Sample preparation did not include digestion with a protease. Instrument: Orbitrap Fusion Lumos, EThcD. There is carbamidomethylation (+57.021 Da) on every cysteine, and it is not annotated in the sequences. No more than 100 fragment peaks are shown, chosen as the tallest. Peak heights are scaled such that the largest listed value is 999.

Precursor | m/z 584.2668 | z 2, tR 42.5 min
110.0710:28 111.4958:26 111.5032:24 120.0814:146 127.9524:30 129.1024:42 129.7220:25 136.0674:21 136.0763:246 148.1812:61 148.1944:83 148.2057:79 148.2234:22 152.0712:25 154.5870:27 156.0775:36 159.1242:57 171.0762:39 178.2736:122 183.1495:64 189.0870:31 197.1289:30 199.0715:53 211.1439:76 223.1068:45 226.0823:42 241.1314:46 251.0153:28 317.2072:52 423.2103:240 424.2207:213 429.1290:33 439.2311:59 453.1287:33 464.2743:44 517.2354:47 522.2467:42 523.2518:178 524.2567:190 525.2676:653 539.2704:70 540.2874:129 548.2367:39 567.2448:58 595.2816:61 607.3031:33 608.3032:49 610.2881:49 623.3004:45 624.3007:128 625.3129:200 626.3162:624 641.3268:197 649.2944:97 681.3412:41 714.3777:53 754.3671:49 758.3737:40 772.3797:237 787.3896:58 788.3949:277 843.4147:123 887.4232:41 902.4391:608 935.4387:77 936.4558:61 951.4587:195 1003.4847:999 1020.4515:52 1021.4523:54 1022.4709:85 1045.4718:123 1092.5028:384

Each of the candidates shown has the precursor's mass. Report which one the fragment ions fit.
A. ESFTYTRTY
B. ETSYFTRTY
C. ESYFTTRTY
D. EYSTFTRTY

Answer: C (ESYFTTRTY).

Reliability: 99%
Assigned peaks:
immonium F 120.0814
immonium Y 136.0763
a2 189.0870
b2-H2O 199.0715
z3 423.2103
z3+H 424.2207
y3 439.2311
y4-NH3 523.2518
z4 524.2567
z4+H 525.2676
y5-NH3 624.3007
z5 625.3129
z5+H 626.3162
y5 641.3268
z6 772.3797
y6 788.3949
c7 902.4391
z7 935.4387
y7 951.4587
c8 1003.4847
z8 1022.4709